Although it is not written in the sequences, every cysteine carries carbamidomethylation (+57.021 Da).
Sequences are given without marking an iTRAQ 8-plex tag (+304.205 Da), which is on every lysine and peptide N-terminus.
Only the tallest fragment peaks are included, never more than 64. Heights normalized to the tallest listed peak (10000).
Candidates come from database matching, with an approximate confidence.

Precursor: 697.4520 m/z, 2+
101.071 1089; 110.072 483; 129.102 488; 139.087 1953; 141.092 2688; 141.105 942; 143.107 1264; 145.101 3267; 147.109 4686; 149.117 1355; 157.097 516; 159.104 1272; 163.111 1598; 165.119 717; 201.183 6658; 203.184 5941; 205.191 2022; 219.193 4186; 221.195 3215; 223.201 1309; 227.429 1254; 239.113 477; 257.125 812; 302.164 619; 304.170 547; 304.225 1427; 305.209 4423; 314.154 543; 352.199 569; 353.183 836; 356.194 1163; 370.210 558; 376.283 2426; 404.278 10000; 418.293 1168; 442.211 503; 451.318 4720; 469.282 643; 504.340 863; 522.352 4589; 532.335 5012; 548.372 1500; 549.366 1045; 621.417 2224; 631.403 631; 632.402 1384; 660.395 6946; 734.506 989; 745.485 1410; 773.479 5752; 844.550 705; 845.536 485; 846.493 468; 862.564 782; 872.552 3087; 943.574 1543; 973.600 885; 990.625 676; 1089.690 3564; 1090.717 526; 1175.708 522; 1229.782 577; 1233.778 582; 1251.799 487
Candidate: VQQLVAK
Reliability: 99%
Theoretical neutral mass: 1392.8914 Da | Intensity explained: 49% | Bonds covered: 6 of 6 | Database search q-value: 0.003 | Order taken from the database: none
Matched peaks: 451.318 = y1, 522.352 = y2, 621.417 = y3, 734.506 = y4, 862.564 = y5, 990.625 = y6, 404.278 = b1, 532.335 = b2, 660.395 = b3, 773.479 = b4, 872.552 = b5, 943.574 = b6, 845.536 = y5-17, 973.600 = y6-17, 376.283 = a1, 504.340 = a2, 632.402 = a3, 745.485 = a4, 844.550 = a5, 257.125 = int QQ, 370.210 = int QQL, 101.071 = immonium Q, 305.209 = cleaved tag

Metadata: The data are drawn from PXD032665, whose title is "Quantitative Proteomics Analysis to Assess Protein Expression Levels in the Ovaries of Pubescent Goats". The specimen is from Capra hircus. Recorded for this sample: strain: Anhui white goat; material: ovary; itraq mix: prepubertal and pubertal ovaries. The proteins underwent trypsin digestion. The measurements were made on Q Exactive HF.